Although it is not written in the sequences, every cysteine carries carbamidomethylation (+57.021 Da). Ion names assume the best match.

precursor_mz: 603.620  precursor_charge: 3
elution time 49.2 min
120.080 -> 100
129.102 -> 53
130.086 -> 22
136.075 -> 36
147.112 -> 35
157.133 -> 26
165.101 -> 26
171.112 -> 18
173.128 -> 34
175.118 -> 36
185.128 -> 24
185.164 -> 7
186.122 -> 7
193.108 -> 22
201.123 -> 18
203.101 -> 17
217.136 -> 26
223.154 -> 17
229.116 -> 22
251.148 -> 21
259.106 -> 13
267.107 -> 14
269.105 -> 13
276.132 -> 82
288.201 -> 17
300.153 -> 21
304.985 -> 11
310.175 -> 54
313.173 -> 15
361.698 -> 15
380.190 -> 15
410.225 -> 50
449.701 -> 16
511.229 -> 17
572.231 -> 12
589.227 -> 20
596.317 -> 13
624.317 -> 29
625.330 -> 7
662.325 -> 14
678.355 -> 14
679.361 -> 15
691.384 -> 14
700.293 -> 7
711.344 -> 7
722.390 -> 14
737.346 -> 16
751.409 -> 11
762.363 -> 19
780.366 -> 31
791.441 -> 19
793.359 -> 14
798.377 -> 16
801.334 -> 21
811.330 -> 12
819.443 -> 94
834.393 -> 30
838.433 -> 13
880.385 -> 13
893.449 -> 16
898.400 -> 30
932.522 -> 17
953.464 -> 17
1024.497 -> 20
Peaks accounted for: 310.18 (y2) | 129.10 (y1-H2O) | 136.08 (Y immonium) | 147.11 (y1) | 780.37 (b7-H2O) | 898.40 (y7) | 834.39 (y7-CH4SO) | 624.32 (b5) | 217.14 (a2) | 130.09 (y1-NH3) | 801.33 (y6) | 589.23 (int PTQM[+15.9949]D) | 511.23 (b4) | 449.70 (y7++) | 893.45 (b8-H2O) | 798.38 (b7) | 737.35 (y6-CH4SO) | 380.19 (int LEH) | 596.32 (a5) | 880.39 (y7-H2O) | 572.23 (y4) | 711.34 (b6) | 700.29 (y5)
Top hit: MLEHLSSLPTQM[+15.9949]DYK
Assignment confidence: very high
Modifications: oxidation on M12; Elemental formula: C78H125N19O26S2; Calculated mass: 1807.8485 Da; Intensity explained: 36%; Cleavages seen: 10 of 14; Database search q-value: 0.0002; From protein: Signal peptidase complex subunit 1 (Spcs1, Q9D958); Position in protein: 60-74

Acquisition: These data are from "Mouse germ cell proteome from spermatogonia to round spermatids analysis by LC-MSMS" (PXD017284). The sample was obtained from Mus musculus. The sample: material: male germ cells; fraction: fraction 3. Protein cleavage by trypsin. Spectra were recorded on Q Exactive HF using HCD fragmentation.